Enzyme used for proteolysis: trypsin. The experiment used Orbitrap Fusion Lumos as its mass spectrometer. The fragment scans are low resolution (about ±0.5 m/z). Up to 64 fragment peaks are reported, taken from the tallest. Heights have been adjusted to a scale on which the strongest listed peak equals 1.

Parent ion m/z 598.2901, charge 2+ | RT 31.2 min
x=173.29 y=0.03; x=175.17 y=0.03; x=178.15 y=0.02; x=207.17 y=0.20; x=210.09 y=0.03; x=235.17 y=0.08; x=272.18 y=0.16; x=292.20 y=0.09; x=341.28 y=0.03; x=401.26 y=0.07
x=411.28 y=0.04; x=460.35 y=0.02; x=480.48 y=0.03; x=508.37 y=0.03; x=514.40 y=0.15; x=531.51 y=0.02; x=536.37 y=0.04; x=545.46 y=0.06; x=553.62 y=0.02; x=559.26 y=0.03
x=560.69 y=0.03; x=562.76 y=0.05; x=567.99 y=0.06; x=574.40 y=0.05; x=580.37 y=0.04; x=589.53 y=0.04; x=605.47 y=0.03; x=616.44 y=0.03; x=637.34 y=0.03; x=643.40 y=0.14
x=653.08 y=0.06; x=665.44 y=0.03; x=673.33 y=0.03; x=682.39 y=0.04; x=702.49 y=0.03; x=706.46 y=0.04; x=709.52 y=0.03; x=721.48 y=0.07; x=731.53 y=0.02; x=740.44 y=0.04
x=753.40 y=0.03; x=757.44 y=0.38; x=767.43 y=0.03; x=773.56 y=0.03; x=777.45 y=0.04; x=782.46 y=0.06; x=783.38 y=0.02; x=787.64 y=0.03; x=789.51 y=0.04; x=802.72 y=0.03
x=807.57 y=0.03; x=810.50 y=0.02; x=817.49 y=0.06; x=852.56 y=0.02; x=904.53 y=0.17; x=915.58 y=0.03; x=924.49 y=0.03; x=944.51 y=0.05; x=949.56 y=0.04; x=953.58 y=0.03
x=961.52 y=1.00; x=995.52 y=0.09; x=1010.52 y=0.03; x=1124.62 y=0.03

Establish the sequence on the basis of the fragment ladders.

The 2+ precursor at m/z 598.2901 corresponds to a neutral mass of 1194.566 Da.

y ladder from the C-terminus, baseline water + proton = 19.018:
y1 175.17: +156.15 = R
y2 272.18: +97.01 = P
y3 401.26: +129.08 = E
y4 514.40: +113.14 = L/I
y5 643.40: +129.00 = E
y6 757.44: +114.04 = N
y7 904.53: +147.09 = F
y8 961.52: +56.99 = G
y9 1124.62: +163.10 = Y
Difference between MH+ and the last y ion: 70.95 = A

b-ion series, N-terminus onward, starting at 1.007 (a proton):
b2 235.17: +234.16 = possibly A + Y, or F + S, or H + P, or M(+15.99) + S (order not shown)
b3 292.20: +57.03 = G
b(n) 682.39: +390.19 = an unread stretch
b(n) 924.49: +242.10 = possibly E + L/I, or K/Q + N (order not shown)
What remains between the final b ion and the whole peptide (MH+, less water)? 253.07 = possibly P + R (order not shown)

The matching sequence is AYGFNELEPR, which has a calculated mass of 1194.567 Da. These steps cannot tell L from I.

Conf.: 99%
Peak identities: y1 175.17, y2 272.18, y3 401.26, y4 514.40, y5 643.40, y6 757.44, y7 904.53, y8 961.52, y9 1124.62, b2 235.17, b3 292.20, b6 682.39, b8 924.49, y6-NH3 740.44, y8-NH3 944.51, b5-NH3 536.37, b7-H2O 777.45, a2 207.17, a4 411.28, a7 767.43